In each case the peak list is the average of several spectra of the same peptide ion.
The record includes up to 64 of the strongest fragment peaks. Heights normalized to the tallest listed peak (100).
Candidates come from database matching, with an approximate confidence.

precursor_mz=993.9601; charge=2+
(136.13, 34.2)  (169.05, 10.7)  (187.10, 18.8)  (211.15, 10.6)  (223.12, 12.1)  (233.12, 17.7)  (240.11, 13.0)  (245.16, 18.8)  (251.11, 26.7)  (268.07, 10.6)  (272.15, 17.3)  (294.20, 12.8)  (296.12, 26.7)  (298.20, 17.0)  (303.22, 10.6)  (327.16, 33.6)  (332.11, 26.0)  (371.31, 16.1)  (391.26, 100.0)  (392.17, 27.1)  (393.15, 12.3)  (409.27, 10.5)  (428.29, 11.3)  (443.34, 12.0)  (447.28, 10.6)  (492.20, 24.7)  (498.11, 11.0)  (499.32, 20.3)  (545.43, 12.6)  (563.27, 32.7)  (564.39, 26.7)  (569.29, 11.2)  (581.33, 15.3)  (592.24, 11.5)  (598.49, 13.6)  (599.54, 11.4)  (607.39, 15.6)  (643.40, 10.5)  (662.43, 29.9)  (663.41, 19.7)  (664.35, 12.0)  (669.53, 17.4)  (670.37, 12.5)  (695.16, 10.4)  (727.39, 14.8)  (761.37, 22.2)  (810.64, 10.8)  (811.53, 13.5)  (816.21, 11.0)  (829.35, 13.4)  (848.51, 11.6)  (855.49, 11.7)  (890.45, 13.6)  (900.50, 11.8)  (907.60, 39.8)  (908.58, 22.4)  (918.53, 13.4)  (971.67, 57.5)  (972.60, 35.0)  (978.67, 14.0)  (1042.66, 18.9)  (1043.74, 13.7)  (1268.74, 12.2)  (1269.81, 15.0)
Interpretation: YSVSDS(ph)PEAPLVVATPM(ox)K (likely) / YSVS(ph)DSPEAPLVVATPM(ox)K (long shot)
Ion assignments (best match): 223.12 a2, 233.12 b2-H2O, 251.11 b2, 294.20 y2, 332.11 b3-H2O, 391.26 y3, 392.17 y3 M+1, 409.27 a4, 492.20 y4, 563.27 y5, 662.43 y6, 669.53 y13-H3PO4 2+, 761.37 y7, 816.21 b7, 971.67 y9, 972.60 y9 M+1, 1042.66 y10, 1043.74 y10 M+1, 1268.74 y12

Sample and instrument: Taxonomy: Zea mays. The peptide ions were fragmented by HCD. Fragments were measured at unit resolution, so match them within 0.5 m/z.